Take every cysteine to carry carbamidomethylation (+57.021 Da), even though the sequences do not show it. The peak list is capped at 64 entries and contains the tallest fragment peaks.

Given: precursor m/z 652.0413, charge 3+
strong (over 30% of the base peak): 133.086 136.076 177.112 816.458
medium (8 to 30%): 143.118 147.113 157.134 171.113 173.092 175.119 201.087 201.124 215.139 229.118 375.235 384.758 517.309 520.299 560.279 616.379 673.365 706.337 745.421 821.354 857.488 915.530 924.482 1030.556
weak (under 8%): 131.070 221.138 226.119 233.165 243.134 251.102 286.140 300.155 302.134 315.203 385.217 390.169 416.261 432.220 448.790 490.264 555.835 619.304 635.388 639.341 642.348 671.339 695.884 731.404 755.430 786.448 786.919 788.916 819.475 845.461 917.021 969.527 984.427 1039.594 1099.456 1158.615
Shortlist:
  RLDKLGLGADVAQ(deam)VTGALR: very high
PTMs: deamidation on Q13
Calculated monoisotopic mass: 1953.1007 Da
Intensity explained: 28%
Cleavages seen: 10 of 18
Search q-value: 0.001
Protein match: Matrix metalloproteinase-9 (MMP9, P14780)
Protein positions: 600-618
Organism: Homo sapiens
Order not fixed by the main ion series: R1-D3, K4-L7, G8-A9, G16-L18
What each peak is:
ion	m/z
y1	175.119
internal-ADV	286.140
internal-VAQ(deam)	300.155
b3	385.217
y4	416.261
y5	517.309
b10^2+	520.299
y6	616.379
y7	745.421
y8	816.458
y9	915.530
y10	1030.556
b10	1039.594
y12	1158.615

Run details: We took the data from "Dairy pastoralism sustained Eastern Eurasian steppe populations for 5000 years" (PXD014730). Sample source (organism): Homo sapiens. The sample: material: dental calculus; extract: demineralized, SP3 protein extraction. The peptides result from digestion with trypsin. MS used: Q Exactive.